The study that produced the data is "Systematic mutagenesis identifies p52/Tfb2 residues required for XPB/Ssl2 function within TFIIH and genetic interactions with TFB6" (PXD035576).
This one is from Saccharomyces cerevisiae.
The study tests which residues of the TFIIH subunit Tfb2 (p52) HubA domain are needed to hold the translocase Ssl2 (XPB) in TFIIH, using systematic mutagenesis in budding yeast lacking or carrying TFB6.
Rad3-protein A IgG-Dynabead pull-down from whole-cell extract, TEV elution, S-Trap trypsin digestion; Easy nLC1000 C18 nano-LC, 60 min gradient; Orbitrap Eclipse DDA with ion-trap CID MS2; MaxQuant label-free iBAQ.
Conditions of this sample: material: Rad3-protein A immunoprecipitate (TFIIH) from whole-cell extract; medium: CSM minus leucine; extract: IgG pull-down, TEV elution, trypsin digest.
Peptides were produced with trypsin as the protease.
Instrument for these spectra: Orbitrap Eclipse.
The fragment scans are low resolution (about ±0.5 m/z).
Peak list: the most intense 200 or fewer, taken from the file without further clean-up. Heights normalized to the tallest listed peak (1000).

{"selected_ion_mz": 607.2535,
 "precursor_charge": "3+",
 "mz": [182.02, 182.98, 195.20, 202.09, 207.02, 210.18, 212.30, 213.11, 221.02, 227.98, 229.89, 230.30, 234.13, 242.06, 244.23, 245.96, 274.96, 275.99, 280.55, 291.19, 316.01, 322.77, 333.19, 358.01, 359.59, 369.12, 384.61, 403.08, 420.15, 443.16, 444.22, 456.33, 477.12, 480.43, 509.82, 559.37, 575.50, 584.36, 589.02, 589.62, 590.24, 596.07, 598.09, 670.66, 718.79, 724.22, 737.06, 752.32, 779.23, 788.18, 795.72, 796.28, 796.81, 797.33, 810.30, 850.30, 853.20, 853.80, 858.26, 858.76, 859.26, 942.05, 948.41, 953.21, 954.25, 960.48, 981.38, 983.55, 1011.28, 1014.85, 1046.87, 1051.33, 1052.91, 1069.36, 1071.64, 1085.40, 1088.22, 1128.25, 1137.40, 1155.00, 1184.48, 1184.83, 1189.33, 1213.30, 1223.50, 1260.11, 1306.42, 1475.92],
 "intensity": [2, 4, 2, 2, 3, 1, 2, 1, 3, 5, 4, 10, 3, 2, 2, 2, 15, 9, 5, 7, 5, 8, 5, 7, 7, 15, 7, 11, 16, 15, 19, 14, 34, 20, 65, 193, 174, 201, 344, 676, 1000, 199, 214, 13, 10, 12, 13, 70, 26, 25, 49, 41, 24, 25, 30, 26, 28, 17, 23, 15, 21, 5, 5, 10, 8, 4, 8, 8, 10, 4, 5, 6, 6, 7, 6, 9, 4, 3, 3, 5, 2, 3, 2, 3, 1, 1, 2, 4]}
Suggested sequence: NDDNHENNDNGTFSVK
Estimated confidence: highly likely, 90%
Mods: none
Chemical formula: C72H106N24O32
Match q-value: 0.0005
From protein: Transcriptional regulator CRZ1 (CRZ1, P53968)
Organism: Saccharomyces cerevisiae
Neutral mass: 1818.739 Da
Order taken from the database: D3-H5, E6-N8, N10-S14, V15-K16
Fragment assignments: b8(2+) 477.12 | b5 596.07 | y7 752.32 | b14(2+) 788.18 | y14(2+) 795.72 | y8-NH3 850.30 | y15(2+) 853.20